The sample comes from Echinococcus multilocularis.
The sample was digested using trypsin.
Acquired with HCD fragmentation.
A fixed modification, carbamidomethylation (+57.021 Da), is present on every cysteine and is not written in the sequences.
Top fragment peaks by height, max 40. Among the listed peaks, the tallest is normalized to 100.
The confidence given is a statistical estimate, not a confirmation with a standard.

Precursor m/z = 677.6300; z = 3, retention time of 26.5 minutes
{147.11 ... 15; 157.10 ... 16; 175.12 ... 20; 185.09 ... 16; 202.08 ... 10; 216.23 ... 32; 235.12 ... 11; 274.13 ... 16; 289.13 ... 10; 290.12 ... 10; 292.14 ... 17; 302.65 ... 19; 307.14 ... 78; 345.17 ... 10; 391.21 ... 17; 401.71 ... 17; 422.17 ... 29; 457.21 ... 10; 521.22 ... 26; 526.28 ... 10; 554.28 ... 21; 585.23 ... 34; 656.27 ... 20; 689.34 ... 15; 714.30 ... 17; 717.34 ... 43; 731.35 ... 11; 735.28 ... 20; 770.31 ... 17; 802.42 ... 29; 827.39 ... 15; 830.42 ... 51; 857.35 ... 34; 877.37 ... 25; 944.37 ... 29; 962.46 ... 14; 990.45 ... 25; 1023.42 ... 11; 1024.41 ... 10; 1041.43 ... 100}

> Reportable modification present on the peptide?
No, nothing to report.

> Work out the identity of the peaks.
y1 +K at 147.11, y2 +C at 307.14, y3 +D at 422.17, y4 +Y at 585.23, y5 +A at 656.27, y6 +N at 770.31, y7 +S at 857.35, y8 +S at 944.37, y9 +P at 1041.43, y9(2+) at 521.22, b3 +GPH at 292.14, b4 +V at 391.21, b5 +Y at 554.28, b6 +Y at 717.34, b7 +L at 830.42, b8 +C at 990.45, y2-18 at 289.13, y2-17 at 290.12, y9-18 at 1023.42, y9-17 at 1024.41, b3-18 at 274.13, a5 at 526.28, a6 at 689.34, a7 at 802.42, a8 at 962.46, int. PS-28 at 157.10, int. PS at 185.09, int. SN at 202.08, int. PH at 235.12, int. PSSNA at 457.21

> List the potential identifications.
GPHVYYLCPSSNAYDCK
Chance of being right: 99%

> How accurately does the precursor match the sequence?
The calculated m/z comes out at 677.6294, for an error of +1.0 ppm.